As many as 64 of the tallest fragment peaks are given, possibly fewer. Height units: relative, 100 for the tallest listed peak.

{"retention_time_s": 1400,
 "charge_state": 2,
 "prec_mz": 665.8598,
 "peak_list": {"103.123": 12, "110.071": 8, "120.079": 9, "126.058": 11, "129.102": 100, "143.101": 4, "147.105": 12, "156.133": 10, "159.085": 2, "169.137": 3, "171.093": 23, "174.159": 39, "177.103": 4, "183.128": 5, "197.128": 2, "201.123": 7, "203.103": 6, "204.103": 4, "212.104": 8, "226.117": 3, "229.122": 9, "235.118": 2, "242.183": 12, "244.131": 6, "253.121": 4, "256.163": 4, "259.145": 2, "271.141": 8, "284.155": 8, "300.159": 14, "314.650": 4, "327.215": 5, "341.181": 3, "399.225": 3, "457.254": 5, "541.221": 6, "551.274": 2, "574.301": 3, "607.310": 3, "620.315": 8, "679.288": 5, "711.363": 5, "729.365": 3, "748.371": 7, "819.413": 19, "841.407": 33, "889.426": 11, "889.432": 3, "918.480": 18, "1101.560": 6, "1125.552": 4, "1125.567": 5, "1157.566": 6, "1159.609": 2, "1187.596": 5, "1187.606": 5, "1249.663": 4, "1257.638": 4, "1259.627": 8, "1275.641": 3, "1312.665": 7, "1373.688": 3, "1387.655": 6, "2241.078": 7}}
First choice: IDAIVAQYPQGR
Probability: 99%
Theoretical neutral mass: 1329.7041 Da
Error: +0.7 ppm
Explained intensity: 15%
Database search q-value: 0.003
Stretches of unproven order: I1-D2, P9-R12
Labelled peaks: 201.12: a2, 229.12: b2, 300.16: b3, 457.25: y4, 620.32: y5, 748.37: y6, 819.41: y7, 918.48: y8

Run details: Digestion was done with trypsin.